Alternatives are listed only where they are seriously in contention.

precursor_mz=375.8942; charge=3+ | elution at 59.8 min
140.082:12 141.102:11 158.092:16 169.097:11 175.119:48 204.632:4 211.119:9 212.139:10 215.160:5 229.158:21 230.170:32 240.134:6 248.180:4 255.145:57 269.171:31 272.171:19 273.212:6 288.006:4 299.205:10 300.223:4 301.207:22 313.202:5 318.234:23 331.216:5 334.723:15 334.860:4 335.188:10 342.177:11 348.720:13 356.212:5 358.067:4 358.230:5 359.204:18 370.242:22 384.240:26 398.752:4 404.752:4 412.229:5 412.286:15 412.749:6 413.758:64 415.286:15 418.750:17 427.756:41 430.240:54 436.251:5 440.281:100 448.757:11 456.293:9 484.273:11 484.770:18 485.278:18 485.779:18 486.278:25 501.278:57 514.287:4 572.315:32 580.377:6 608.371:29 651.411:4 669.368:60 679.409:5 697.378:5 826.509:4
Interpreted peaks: 141.102 (internal PA-CO); 158.092 (y1-NH3+); 169.097 (internal PA); 175.119 (y1+); 229.158 (b2++); 230.170 (tag ion); 240.134 (internal PAA); 255.145 (y2-NH3+); 269.171 (b3-NH3++); 272.171 (y2+); 273.212 (a1+); 301.207 (b1+); 313.202 (b4++); 335.188 (y7++); 342.177 (y3-NH3+); 348.720 (b5++); 359.204 (y3+); 384.240 (b6++); 412.229 (y4-H2O+); 418.750 (b7-H2O++); 427.756 (b7++); 430.240 (y4+); 440.281 (b2-NH3+); 501.278 (y5+); 572.315 (y6+); 608.371 (b4-NH3+); 669.368 (y7+); 679.409 (b5-NH3+)
Interpretation: (tmt)-ARPAAASPR, 99%
Molecular formula: C45[13C]4H85N16[15N]O13; Theoretical neutral mass: 1124.6617 Da; Intensity explained: 66%; Cleavages seen: 8 of 8; Source protein: LEM domain-containing protein 2 (LEMD2, Q8NC56); Taxon: Homo sapiens

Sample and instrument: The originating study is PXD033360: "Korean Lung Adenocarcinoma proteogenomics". Species of origin: Homo sapiens. Proteins were subjected to digestion with trypsin. Instrument: Q Exactive; fragmentation: HCD.